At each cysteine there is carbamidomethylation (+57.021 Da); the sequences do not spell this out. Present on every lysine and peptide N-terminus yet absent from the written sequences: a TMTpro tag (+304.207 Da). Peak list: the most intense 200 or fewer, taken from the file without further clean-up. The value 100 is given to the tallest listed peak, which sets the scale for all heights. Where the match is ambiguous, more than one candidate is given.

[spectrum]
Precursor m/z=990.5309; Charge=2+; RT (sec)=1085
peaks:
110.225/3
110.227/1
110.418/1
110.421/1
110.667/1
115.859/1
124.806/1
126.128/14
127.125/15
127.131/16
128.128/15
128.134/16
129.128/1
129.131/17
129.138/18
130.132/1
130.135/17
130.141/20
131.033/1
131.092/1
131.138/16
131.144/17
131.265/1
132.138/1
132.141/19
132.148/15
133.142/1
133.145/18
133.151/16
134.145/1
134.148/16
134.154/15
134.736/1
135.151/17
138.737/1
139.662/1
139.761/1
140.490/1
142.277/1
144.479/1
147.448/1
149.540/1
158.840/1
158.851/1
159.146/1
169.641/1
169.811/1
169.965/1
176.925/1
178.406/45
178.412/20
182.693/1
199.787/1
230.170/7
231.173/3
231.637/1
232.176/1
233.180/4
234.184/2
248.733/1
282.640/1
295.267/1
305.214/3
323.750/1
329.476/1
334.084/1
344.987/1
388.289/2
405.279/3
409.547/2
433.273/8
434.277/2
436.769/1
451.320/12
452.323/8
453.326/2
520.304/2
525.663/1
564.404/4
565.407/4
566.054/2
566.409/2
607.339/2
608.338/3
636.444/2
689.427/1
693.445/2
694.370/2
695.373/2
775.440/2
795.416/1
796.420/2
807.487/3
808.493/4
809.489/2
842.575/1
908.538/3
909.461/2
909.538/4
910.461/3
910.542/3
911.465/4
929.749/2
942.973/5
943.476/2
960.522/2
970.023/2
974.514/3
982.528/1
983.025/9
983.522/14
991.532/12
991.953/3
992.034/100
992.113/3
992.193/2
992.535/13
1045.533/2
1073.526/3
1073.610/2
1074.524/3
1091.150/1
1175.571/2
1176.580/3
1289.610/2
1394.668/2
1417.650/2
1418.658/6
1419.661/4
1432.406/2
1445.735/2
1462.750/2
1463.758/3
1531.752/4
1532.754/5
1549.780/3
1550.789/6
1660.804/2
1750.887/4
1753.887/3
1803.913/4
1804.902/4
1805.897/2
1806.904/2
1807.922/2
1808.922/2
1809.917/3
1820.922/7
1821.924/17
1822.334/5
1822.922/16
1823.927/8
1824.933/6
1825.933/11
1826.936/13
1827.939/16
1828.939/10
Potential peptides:
- QSSSTNYTNELK (confidence 90%)
Formula: C72[13C]14H140N18[15N]4O30; Calculated monoisotopic mass: 1979.0457 Da; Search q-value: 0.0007; From protein: LIM domain and actin-binding protein 1 (LIMA1, Q9UHB6); Protein's organism: Homo sapiens; Neutral mass: 1979.047 Da
Assignments: 130.14 -> reporter ion, 132.14 -> reporter ion, 129.14 -> reporter ion, 133.15 -> reporter ion, 129.13 -> reporter ion, 130.14 -> reporter ion, 131.14 -> reporter ion, 135.15 -> reporter ion, 133.15 -> reporter ion, 127.13 -> reporter ion, 134.15 -> reporter ion, 128.13 -> reporter ion, 131.14 -> reporter ion, 134.15 -> reporter ion, 128.13 -> reporter ion, 132.15 -> reporter ion, 127.13 -> reporter ion, 126.13 -> reporter ion, 451.32 -> y1, 433.27 -> b1, 564.40 -> y2, 908.54 -> y5, 305.21 -> cleaved tag, 807.49 -> y4, 405.28 -> a1, 434.28 -> b1 iso1, 607.34 -> b3, 909.46 -> b6, 694.37 -> b4, 520.30 -> b2, 693.45 -> y3, 795.42 -> b5, 130.13 -> reporter ion, 129.13 -> reporter ion, 134.15 -> reporter ion, 133.14 -> reporter ion, 132.14 -> reporter ion

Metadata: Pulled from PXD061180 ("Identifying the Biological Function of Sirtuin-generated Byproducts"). The sample under study is from Homo sapiens. Recorded for this sample: strain: HCT116; material: cell lysate; extract: soluble fraction after 48-58 °C heat gradient; multiplexed treatments: water control, O-acetyl-ADP-ribose, ADP-ribose, nicotinamide, NAD, AMP (1 mM each). Protease: trypsin. Run on Orbitrap Fusion Lumos, fragmented with HCD.